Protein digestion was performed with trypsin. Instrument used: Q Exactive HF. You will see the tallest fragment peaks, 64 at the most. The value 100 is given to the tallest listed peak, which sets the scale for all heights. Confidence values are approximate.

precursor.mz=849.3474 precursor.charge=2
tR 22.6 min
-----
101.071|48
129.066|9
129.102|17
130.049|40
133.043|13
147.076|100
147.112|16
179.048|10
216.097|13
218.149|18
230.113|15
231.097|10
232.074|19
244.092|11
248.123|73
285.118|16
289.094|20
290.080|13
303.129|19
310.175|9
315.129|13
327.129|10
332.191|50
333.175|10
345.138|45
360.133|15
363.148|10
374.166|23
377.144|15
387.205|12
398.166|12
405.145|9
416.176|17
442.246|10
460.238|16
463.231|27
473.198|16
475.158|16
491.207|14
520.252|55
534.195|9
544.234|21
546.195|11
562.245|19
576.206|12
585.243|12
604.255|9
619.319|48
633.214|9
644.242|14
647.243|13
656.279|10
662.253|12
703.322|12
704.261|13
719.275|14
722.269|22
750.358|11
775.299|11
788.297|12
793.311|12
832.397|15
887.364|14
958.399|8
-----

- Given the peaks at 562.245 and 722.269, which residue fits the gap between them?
  It works out to 160.024, which fits cysteine (C) with carbamidomethylation (residue mass 160.031).

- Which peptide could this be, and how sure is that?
  SSQAC(cam)GAGSVAC(cam)AGADTQ
ID confidence: 99%

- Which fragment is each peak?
  147.08  y(1)
248.12  y(2)
101.07  imm. Q
345.14  y(3)-18
130.05  y(1)-17
374.17  b(4)
722.27  y(7)
544.23  y(6)-18
289.09  int(AC(cam)G)
562.25  y(6)
232.07  int(AC(cam))
303.13  b(3)
416.18  y(4)-18
285.12  b(3)-18
473.20  y(5)-18
230.11  y(2)-18
360.13  int(QAC(cam))
491.21  y(5)
719.28  b(8)
887.36  b(10)-18
644.24  b(7)-18
704.26  y(7)-18
133.04  imm. C(cam)
216.10  int(SQ)
315.13  int(AGAD)
662.25  b(7)
788.30  b(9)-18
793.31  y(8)
775.30  y(8)-18
244.09  int(GAD)
231.10  y(2)-17
363.15  y(3)
129.07  y(1)-18
534.20  b(5)
958.40  b(11)-18

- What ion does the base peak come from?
  Ion: y(1). m/z: 147.076. Corresponds to the last residue (Q), charge 1+.